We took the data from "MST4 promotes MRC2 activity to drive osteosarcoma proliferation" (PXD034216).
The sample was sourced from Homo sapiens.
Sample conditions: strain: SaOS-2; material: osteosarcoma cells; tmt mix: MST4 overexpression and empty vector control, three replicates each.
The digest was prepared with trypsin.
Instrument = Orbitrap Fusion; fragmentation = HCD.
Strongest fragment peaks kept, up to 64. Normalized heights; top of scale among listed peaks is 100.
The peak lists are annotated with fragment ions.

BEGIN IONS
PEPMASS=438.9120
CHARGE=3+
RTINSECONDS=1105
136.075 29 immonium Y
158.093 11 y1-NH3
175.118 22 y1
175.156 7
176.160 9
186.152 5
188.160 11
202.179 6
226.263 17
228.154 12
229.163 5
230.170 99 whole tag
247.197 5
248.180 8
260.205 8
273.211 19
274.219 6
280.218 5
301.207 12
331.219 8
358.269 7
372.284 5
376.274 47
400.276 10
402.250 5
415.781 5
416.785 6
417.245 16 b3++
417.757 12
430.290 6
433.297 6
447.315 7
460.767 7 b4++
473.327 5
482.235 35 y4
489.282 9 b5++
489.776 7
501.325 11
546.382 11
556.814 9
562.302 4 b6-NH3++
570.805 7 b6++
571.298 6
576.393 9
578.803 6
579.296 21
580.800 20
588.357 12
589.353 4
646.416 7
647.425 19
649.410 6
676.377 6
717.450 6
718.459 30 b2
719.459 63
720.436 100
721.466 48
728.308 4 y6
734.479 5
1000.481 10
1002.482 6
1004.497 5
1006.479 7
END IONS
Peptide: [TMT6plex]-K[TMT6plex]MDSGYR (confident)
PTMs: a TMT 6/10/11-plex tag on the N-terminus and a TMT 6/10/11-plex tag on K1
Precursor mass error: -2.0 ppm
Intensity explained: 29%
Bond coverage: 6 of 6
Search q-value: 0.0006
Protein: Structural maintenance of chromosomes protein 2 (SMC2, O95347)
Location: 439-445
Protein's organism: Homo sapiens
Measured neutral mass: 1313.714 Da
Order not shown by the fragments: none